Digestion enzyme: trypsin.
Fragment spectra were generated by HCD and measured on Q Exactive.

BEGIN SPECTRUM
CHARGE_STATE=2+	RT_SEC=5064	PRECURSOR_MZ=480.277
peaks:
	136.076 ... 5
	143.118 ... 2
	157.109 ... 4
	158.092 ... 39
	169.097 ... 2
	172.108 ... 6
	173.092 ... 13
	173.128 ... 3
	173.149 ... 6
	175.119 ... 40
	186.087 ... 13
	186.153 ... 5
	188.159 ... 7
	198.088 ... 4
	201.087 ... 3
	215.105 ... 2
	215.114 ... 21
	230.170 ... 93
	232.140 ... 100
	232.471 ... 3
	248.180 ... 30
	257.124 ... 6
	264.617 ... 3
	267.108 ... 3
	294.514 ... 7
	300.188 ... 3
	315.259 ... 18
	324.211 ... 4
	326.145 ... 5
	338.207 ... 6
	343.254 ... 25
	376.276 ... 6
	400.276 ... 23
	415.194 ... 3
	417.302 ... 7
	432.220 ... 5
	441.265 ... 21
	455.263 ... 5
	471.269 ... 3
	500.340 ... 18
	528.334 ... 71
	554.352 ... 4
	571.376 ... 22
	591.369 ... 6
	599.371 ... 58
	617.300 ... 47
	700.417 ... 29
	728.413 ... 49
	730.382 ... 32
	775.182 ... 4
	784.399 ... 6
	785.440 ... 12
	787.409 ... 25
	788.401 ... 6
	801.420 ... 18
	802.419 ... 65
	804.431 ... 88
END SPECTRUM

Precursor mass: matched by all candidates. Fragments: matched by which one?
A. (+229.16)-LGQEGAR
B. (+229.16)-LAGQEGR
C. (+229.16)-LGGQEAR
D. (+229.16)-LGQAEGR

D
A count of matched b and y ions gives 7 for A, 7 for B, 5 for C and 10 for D.

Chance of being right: 99%
Peak identities:
- y1+, 175.119
- y2+, 232.140
- y4+, 432.220
- y6+, 617.300
- b1+, 343.254
- b2+, 400.276
- b3+, 528.334
- b4+, 599.371
- b5+, 728.413
- b6+, 785.440
- y1-H2O+, 157.109
- y1-NH3+, 158.092
- y2-NH3+, 215.114
- y4-NH3+, 415.194
- a1+, 315.259
- a3+, 500.340
- a4+, 571.376
- a5+, 700.417
- precursor-H2O++, 471.269
- internal AE-CO, 173.092
- internal GQ, 186.087
- internal AE, 201.087
- internal GQA, 257.124
- whole tag, 230.170